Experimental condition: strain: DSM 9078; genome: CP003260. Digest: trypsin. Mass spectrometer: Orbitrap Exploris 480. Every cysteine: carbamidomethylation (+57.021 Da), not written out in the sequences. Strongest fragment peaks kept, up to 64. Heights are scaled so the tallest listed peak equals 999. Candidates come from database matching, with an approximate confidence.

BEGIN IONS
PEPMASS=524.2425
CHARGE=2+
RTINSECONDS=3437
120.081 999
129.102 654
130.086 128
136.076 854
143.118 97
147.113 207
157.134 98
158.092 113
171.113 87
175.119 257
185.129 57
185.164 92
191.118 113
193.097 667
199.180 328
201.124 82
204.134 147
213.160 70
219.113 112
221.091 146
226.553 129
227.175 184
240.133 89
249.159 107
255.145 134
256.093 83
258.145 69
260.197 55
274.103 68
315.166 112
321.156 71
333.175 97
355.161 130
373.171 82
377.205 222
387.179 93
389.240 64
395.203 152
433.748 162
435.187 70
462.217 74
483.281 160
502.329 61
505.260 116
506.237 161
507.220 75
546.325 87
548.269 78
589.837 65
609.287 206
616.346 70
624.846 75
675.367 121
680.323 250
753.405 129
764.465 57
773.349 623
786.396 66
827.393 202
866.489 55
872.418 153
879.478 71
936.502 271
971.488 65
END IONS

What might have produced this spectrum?
GYFAFEEGK
Confidence: 99%

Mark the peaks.
120.081,imm F
129.102,y1-H2O
130.086,y1-NH3
136.076,imm Y
147.113,y1
193.097,a2
204.134,y2
221.091,b2
315.166,y3-H2O
333.175,y3
462.217,y4
609.287,y5
680.323,y6
827.393,y7

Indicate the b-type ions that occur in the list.
b2.

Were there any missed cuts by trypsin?
No site was missed.